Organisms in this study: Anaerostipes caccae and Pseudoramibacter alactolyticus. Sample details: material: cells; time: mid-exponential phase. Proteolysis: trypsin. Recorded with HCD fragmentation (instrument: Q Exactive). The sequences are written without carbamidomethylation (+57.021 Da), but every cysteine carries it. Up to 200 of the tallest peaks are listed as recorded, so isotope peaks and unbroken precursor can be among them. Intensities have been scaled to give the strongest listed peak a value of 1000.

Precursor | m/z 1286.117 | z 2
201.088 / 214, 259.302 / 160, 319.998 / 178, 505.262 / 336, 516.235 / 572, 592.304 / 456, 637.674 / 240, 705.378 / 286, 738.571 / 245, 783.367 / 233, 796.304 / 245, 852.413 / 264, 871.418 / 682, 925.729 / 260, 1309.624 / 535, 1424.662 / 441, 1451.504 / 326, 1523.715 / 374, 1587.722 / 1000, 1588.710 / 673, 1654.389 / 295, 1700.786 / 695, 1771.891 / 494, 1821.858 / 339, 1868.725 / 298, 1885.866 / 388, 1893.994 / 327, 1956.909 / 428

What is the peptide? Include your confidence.
AEVTDVANAIYDGTDAIM(ox)LSGETAK, probability 99%

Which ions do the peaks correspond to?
[(201.088, "b(2)"), (505.262, "y(5)"), (516.235, "b(5)"), (592.304, "y(6)"), (705.378, "y(7)"), (852.413, "y(8)"), (871.418, "b(9)"), (1309.624, "y(13)"), (1424.662, "y(14)"), (1523.715, "y(15)-CH4SO"), (1587.722, "y(15)"), (1700.786, "y(16)"), (1885.866, "y(18)"), (1956.909, "y(19)")]

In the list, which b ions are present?
b2, b5 and b9.